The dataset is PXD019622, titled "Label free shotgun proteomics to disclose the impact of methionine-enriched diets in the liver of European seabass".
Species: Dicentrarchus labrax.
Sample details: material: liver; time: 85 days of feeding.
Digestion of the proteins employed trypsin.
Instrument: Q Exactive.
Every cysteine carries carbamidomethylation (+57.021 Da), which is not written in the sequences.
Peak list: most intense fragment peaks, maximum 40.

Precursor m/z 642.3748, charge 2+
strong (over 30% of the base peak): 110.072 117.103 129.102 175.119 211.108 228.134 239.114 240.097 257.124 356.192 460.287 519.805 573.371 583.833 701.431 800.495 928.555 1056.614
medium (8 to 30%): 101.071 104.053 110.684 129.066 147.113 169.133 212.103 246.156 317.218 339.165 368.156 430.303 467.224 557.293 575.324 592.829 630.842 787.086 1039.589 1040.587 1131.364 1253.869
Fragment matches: 228.134 (b2) | 1056.614 (y9) | 701.431 (y6) | 800.495 (y7) | 573.371 (y5) | 928.555 (y8) | 460.287 (y4) | 175.119 (y1) | 257.124 (QQ internal) | 519.805 (y9-H2O 2+) | 356.192 (b3) | 583.833 (y10-H2O 2+) | 211.108 (b2-NH3) | 101.071 (imm Q) | 1040.587 (y9-NH3 isotope) | 467.224 (b4-NH3) | 339.165 (b3-NH3) | 1039.589 (y9-NH3) | 246.156 (y2)
Proposed peptides:
#1 VQQQVQLTLAR	very high
Molecular formula: C55H98N18O17
Calculated mass: 1282.7357 Da
Mass error: -0.5 ppm
Explained intensity: 61%
Bonds covered: 8 of 10
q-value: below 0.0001
Protein: Plakophilin-2 (pkp2, A0A8P4K0W7)
Location: 47-57
Protein's organism: Dicentrarchus labrax
Precursor neutral mass: 1282.735 Da